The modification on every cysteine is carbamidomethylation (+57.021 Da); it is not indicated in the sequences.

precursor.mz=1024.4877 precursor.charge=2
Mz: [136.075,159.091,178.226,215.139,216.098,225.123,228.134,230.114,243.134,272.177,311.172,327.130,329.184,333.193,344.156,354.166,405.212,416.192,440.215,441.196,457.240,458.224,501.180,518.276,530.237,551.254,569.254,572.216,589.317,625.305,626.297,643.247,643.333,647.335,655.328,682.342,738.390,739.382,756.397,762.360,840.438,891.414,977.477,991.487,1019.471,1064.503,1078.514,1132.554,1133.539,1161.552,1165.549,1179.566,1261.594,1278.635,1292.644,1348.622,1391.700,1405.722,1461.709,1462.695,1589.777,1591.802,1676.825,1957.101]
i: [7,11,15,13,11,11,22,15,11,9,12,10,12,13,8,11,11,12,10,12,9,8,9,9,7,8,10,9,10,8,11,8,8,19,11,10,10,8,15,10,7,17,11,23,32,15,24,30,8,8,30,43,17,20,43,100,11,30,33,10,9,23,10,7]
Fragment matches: 405.21: y(3) +SE[Methyl]R; 647.34: y(5) +LE; 762.36: y(6) +D; 891.41: y(7) +E; 1019.47: y(8) +Q; 1132.55: y(9) +L; 1261.59: y(10) +E; 1348.62: y(11) +S; 1461.71: y(12) +I; 1589.78: y(13) +Q; 1676.83: y(14) +S; 243.13: b(2) +EL; 225.12: b(2)-H2O; 354.17: b(3)-H2O; 441.20: b(4)-H2O; 569.25: b(5)-H2O; 682.34: b(6)-H2O; 215.14: a(2); 311.17: int SQI-H2O; 329.18: int SQI; 458.22: int LESQ
Proposed peptide: ELESQISELQEDLESE[Methyl]R
Match probability: 80%
Could also be: nothing close
Measured neutral mass: 2046.961 Da

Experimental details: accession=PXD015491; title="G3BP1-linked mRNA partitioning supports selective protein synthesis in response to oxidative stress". The sample derives from Homo sapiens. The sample: strain: PC-3; material: cells; extract: streptavidin pull-down of APEX-biotinylated proteins; silac mix: light empty-vector APEX control and heavy APEX-G3BP1. The protein sample was treated with trypsin for digestion. MS2 spectra: HCD, acquired on Orbitrap Fusion Lumos.